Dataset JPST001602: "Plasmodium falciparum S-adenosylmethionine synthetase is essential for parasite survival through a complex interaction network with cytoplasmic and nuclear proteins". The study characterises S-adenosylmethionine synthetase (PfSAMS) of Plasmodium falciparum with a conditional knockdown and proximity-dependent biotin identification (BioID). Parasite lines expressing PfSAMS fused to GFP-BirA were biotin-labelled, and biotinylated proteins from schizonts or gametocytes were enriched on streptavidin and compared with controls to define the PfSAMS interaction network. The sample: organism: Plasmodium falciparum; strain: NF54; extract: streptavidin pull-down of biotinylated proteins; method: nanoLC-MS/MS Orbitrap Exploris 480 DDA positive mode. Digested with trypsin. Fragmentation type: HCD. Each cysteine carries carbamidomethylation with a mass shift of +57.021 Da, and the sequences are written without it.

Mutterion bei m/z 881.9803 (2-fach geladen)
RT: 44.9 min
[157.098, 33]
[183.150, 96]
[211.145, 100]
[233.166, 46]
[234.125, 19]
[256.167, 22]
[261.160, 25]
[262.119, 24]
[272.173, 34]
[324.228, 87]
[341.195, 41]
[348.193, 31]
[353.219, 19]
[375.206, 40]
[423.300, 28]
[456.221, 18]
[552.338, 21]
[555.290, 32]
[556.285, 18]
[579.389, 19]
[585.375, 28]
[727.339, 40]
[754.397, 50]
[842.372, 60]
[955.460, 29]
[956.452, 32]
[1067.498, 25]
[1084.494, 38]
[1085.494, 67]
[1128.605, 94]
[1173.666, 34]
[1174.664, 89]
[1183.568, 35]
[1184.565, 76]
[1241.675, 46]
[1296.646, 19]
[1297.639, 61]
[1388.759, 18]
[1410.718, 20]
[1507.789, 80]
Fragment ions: 1128.605 = y10+, 233.166 = a2+, 375.206 = b3+, 272.173 = y2+, 348.193 = internal FLS, 585.375 = y5+, 261.160 = b2+, 1388.759 = y12+
Assignment: LFNFLSDNNILSLPR, probable
Elemental formula: C81H127N21O23; Theoretical neutral mass: 1761.9414 Da; Backbone bonds with an ion: 5 of 14; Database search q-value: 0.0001; Precursor neutral mass: 1761.946 Da